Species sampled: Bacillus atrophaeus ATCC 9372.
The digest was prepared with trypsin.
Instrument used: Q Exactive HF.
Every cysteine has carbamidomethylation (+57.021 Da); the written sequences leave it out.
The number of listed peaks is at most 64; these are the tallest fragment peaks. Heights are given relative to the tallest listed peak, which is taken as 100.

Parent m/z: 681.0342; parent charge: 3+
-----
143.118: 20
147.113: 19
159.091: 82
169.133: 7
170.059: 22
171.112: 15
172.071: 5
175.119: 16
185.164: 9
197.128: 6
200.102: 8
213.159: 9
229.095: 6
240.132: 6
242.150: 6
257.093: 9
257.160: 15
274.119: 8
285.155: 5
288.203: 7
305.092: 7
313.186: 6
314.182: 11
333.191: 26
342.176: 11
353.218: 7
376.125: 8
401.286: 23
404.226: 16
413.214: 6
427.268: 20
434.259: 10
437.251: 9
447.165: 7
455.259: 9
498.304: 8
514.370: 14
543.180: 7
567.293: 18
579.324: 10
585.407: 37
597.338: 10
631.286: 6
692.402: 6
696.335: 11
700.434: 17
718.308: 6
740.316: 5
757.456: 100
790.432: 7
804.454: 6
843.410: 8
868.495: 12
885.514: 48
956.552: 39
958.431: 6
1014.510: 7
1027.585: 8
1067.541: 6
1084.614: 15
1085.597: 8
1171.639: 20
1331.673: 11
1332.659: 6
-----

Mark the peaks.
175.119: y1 +R | 288.203: y2 +I | 401.286: y3 +L | 514.370: y4 +I | 585.407: y5 +A | 700.434: y6 +D | 757.456: y7 +G | 885.514: y8 +Q | 956.552: y9 +A | 1027.585: y10 +A | 1084.614: y11 +G | 1171.639: y12 +S | 1331.673: y13 +C | 172.071: b3 +GGG | 285.155: b4 +L | 342.176: b5 +G | 455.259: b6 +I | 597.338: b8 +AA | 1014.510: b12 | 868.495: y8-NH3 | 434.259: y8-H2O²⁺ | 437.251: b6-H2O | 579.324: b8-H2O | 692.402: b9-H2O | 257.160: a4 | 314.182: a5 | 427.268: a6 | 143.118: internal GL-CO | 171.112: internal GL | 200.102: internal AQ | 242.150: internal GIA | 274.119: internal IC | 305.092: internal CSG | 313.186: internal GIAA | 376.125: internal CSGA

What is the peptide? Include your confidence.
GGGLGIAAICSGAAQGDAILIR (confident)

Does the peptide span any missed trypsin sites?
There are none.

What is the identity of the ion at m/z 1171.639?
Assignment for m/z 1171.639: y12, i.e. the last 12 residues (SGAAQGDAILIR), charge 1+.

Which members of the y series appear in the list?
y1, y2, y3, y4, y5, y6, y7, y8, y9, y10, y11, y12 and y13.